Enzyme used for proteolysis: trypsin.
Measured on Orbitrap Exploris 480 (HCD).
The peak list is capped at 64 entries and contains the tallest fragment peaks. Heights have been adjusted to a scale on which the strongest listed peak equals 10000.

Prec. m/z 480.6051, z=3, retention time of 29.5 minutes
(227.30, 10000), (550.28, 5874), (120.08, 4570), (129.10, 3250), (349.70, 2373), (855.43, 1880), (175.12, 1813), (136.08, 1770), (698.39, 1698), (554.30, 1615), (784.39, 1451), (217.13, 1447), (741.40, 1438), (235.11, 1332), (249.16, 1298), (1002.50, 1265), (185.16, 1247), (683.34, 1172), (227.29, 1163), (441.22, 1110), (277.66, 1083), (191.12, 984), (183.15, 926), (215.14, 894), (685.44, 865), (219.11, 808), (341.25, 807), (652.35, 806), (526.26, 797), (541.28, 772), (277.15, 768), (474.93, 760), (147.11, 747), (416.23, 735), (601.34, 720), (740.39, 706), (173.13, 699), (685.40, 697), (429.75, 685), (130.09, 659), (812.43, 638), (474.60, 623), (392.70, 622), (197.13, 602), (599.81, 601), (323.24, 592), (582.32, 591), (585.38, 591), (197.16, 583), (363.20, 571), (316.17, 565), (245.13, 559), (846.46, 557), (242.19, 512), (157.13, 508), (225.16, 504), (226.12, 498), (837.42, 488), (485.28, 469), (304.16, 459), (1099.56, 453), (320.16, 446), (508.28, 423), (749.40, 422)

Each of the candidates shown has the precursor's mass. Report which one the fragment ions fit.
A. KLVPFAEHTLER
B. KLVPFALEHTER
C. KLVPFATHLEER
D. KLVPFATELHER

D, i.e. KLVPFATELHER. Matched b and y ion counts: 12 for A, 12 for B, 13 for C and 16 for D.

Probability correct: 0.99
Explained peaks: 175.12 is y1 +R | 304.16 is y2 +E | 441.22 is y3 +H | 554.30 is y4 +L | 277.66 is y4++ | 683.34 is y5 +E | 784.39 is y6 +T | 392.70 is y6++ | 855.43 is y7 +A | 1002.50 is y8 +F | 1099.56 is y9 +P | 550.28 is y9++ | 599.81 is y10++ +V | 242.19 is b2 +KL | 341.25 is b3 +V | 585.38 is b5 +PF | 837.42 is y7-H2O | 541.28 is y9-H2O++ | 225.16 is b2-NH3 | 323.24 is b3-H2O | 474.60 is precursor-H2O+++ | 474.93 is precursor-NH3+++ | 316.17 is int PFA | 320.16 is int FAT | 120.08 is Imm-F